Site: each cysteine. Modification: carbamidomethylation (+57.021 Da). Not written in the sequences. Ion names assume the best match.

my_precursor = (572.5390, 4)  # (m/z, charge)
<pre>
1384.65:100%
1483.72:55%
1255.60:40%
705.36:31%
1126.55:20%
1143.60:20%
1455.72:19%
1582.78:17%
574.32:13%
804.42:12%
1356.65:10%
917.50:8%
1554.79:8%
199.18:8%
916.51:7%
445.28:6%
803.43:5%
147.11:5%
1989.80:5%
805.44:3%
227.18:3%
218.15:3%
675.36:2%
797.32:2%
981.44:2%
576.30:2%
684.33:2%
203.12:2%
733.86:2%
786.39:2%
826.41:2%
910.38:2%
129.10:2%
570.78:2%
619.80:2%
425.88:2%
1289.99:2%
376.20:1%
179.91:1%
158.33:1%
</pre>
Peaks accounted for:
mz,ion
129.10,y1-H2O
147.11,y1
218.15,y2
445.28,y4
570.78,b10^2
574.32,y5
619.80,b11-NH3^2
705.36,y6
733.86,b13-NH3^2
786.39,y14-NH3^2
804.42,y7
1255.60,b11
1356.65,a12
1384.65,b12
1455.72,a13
1483.72,b13
1554.79,a14
1582.78,b14
Ranked matches:
- ERDVAQLRGDDEVVMELNAK (confidence 90%)
Molecular formula: C94H159N29O35S
Calculated mass: 2286.1274 Da
Intensity explained: 76%
Backbone bonds with an ion: 9 of 19
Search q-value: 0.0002
Protein match: Uncharacterized protein LOC113505199 isoform X1 (LOC113505199, A0A7E5WTH6)
Location: 1404-1423
Protein's organism: Trichoplusia ni
Neutral mass: 2286.127 Da

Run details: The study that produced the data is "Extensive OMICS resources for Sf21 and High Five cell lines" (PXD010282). Species listed for the study: Spodoptera frugiperda and Trichoplusia ni. Conditions of this sample: strain: High Five; material: cells; extract: tryptic peptides, high pH reversed-phase prefractionated; method: MaxQuant Andromeda peak list, HCD FTMS. Protein cleavage by trypsin. Fragment m/z values are singly charged equivalents where a charge could be assigned, and as recorded otherwise.